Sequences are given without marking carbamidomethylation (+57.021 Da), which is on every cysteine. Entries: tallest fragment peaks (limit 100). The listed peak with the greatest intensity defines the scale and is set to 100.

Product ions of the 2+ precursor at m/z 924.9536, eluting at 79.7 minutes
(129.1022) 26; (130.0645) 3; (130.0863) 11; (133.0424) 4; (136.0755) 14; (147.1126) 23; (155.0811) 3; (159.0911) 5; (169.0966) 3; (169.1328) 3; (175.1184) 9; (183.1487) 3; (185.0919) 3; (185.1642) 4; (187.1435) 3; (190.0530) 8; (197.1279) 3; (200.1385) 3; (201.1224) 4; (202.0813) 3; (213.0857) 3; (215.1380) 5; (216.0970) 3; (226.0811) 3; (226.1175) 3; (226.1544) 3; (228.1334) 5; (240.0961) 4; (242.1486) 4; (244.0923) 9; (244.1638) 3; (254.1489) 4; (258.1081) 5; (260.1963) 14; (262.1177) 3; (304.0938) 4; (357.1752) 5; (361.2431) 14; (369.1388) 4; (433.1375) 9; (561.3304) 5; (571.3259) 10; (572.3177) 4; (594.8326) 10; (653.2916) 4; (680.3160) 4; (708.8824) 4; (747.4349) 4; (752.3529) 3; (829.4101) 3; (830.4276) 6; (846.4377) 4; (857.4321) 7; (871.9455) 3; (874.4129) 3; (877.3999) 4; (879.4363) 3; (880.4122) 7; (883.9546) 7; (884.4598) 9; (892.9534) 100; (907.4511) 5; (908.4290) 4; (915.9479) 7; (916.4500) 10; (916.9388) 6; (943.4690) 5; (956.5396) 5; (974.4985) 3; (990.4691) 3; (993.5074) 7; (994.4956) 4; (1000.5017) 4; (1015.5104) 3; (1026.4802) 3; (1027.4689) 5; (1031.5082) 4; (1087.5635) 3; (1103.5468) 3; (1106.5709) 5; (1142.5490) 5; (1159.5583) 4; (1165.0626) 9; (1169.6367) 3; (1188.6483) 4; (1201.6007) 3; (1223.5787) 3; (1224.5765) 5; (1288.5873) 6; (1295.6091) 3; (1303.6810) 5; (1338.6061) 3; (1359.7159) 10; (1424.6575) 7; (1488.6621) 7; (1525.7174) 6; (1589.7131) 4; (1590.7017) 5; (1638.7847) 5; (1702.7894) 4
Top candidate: (+42.01)-M(+15.99)NELDTLRQEAETLK
Confidence: very high
Elemental formula: C76H129N21O30S; Monoisotopic mass: 1847.8935 Da; Mass error: -0.5 ppm; Protein match: Guanine nucleotide-binding protein G(I)/G(S)/G(T) subunit beta-1 (A0A7M7QLJ8); Location: 1-15; Protein's organism: Nasonia vitripennis; Observed mass: 1847.893 Da
Peaks accounted for: 892.9534 [precursor-CH4SO++]; 129.1022 [y(1)-H2O]; 147.1126 [y(1)]; 361.2431 [y(3)]; 260.1963 [y(2)]; 130.0863 [y(1)-NH3]; 594.8326 [y(10)++]; 916.4500 [precursor-NH3++]; 433.1375 [b(3)]; 190.0530 [b(1)]; 1488.6621 [b(12)]; 1424.6575 [b(12)-CH4SO]; 915.9479 [precursor-H2O++]; 1288.5873 [b(10)]; 1525.7174 [b(13)-CH4SO]; 830.4276 [y(14)++]; 561.3304 [y(5)]; 1303.6810 [y(11)]; 1224.5765 [b(10)-CH4SO]; 1638.7847 [b(14)-CH4SO]; 357.1752 [NEL internal]; 1589.7131 [b(13)]; 240.0961 [b(2)-CH4SO]; 1188.6483 [y(10)]; 1702.7894 [b(14)]; 369.1388 [b(3)-CH4SO]; 304.0938 [b(2)]; 680.3160 [b(11)++]; 708.8824 [y(12)++]

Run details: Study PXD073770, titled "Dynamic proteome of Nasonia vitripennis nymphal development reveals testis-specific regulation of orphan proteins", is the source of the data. The biological material was derived from Nasonia vitripennis. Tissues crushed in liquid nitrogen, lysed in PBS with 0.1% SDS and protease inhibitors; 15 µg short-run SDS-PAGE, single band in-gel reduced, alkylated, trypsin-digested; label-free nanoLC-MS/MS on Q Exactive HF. The proteins underwent trypsin digestion. For these measurements the instrument was Q Exactive HF.